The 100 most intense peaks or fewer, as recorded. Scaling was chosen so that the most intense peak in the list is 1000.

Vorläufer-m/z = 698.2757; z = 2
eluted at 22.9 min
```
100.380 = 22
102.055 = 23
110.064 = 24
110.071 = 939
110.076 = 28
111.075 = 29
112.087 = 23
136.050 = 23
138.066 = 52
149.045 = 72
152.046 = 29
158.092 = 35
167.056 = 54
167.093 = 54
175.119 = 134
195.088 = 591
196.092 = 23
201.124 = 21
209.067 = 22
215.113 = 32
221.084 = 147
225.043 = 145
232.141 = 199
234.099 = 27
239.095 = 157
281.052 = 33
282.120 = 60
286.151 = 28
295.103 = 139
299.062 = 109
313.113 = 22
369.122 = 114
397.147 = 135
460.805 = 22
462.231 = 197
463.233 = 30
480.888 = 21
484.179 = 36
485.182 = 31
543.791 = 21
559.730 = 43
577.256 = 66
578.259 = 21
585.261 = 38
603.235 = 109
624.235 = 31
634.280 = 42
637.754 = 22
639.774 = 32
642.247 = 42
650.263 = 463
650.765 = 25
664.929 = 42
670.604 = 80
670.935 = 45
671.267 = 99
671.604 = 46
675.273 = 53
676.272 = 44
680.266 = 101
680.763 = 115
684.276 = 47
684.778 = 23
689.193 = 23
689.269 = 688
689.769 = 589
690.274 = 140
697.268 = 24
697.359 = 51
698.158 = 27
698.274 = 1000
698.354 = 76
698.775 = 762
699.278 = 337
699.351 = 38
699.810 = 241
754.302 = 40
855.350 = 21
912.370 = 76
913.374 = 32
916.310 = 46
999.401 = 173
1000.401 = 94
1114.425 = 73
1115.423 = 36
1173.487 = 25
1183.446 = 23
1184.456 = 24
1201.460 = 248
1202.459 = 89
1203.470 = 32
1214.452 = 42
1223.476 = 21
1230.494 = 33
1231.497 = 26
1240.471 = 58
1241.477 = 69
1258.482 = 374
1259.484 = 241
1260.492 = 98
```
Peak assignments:
175.119: y1
232.141: y2
912.370: y8
999.401: y9
1114.425: y10
1201.460: y11
1258.482: y12
195.088: b2
282.120: b3
397.147: b4
484.179: b5
158.092: y1-NH3
215.113: y2-NH3
1183.446: y11-H2O
1240.471: y12-H2O
167.093: a2
689.269: precursor-H2O²⁺
698.274: precursor²⁺
102.055: E immonium
110.071: H immonium
112.087: R-NH3 immonium
111.075: H immonium M+1
196.092: b2 M+1
689.769: precursor-H2O²⁺ M+1
690.274: precursor-H2O²⁺ M+2
698.775: precursor²⁺ M+1
699.278: precursor²⁺ M+2
913.374: y8 M+1
1000.401: y9 M+1
1115.423: y10 M+1
1184.456: y11-H2O M+1
1202.459: y11 M+1
1203.470: y11 M+2
1241.477: y12-H2O M+1
1259.484: y12 M+1
1260.492: y12 M+2
Shortlist: {"HGSDSDAYDSEGR": "98%"}
Formula: C54H78N18O26 | Monoisotopic mass: 1394.5335 Da | Error: +2.4 ppm | Explained intensity: 66% | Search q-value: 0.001 | Observed mass: 1394.537 Da | Residues whose order the peaks leave open: D6-E11

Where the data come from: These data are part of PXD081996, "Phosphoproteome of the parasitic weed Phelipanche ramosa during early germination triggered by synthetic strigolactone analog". The study examines protein phosphorylation changes in conditioned seeds of the root parasitic weed branched broomrape during early germination induced by the synthetic strigolactone analog rac-GR24. Conditioned seeds were treated with GR24 or water for 30 min and 6 h, and peptides before and after phosphopeptide enrichment were profiled. Only one run is deposited here. The sample: organism: Phelipanche ramosa; material: seeds. Digested with trypsin. Spectra from Orbitrap Exploris 240, fragmentation method HCD.